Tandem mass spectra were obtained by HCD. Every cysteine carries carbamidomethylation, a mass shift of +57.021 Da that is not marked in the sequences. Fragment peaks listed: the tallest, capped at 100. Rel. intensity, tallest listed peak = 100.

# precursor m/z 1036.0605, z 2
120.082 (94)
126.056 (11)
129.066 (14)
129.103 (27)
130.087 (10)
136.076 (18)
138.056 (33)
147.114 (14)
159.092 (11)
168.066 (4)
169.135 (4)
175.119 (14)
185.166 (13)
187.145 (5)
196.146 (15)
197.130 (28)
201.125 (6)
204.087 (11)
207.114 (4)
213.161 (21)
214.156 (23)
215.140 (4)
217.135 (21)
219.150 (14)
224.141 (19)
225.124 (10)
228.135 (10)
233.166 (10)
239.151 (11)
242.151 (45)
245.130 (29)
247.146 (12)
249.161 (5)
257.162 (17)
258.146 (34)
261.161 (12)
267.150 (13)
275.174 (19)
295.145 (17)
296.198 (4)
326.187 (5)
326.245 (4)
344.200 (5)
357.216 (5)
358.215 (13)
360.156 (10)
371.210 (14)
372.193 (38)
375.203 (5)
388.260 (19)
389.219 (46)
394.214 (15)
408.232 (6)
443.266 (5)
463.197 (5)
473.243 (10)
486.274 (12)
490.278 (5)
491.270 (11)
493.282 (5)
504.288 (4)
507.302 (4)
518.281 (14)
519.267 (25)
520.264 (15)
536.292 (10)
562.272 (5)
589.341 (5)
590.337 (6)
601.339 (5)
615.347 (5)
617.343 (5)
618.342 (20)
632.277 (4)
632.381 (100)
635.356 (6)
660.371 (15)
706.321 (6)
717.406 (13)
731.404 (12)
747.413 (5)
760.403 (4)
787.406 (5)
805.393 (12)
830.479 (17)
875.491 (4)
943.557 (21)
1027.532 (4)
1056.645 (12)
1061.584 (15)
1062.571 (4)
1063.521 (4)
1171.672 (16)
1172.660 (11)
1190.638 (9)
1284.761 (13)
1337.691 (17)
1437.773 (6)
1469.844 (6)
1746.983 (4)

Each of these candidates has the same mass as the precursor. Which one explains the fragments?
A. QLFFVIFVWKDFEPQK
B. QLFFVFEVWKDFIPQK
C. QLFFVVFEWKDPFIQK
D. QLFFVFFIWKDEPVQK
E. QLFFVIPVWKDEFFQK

Option C. Tally of matched b and y ions: 6 for A, 10 for B, 13 for C, 6 for D and 6 for E.

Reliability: 0.99
Marked peaks: 120.082 = immonium F | 129.103 = y1-H2O | 130.087 = y1-NH3 | 147.114 = y1 | 159.092 = immonium W | 214.156 = a2 | 217.135 = internal PF-CO | 219.150 = internal FV-CO | 224.141 = b2-H2O | 225.124 = b2-NH3 | 233.166 = internal LF-CO | 242.151 = b2 | 245.130 = internal PF | 247.146 = internal FV | 257.162 = y2-H2O | 258.146 = y2-NH3 | 261.161 = internal LF | 267.150 = internal FF-CO | 275.174 = y2 | 295.145 = internal FF | 358.215 = internal PFI | 360.156 = internal DPF | 371.210 = b3-H2O | 372.193 = b3-NH3 | 388.260 = y3 | 389.219 = b3 | 394.214 = internal FFV | 408.232 = internal LFF | 463.197 = internal FEW | 473.243 = internal DPFI | 486.274 = internal PFIQ | 493.282 = internal FFVV | 507.302 = internal LFFV | 518.281 = b4-H2O | 519.267 = b4-NH3 | 536.292 = b4 | 562.272 = internal VFEW | 615.347 = y5-NH3 | 617.343 = b5-H2O | 618.342 = b5-NH3 | 632.381 = y5 | 635.356 = b5 | 717.406 = b6-NH3 | 747.413 = y6 | 760.403 = b12-NH3^2 | 875.491 = y7 | 1027.532 = parent-NH3^2 | 1061.584 = y8 | 1190.638 = y9 | 1337.691 = y10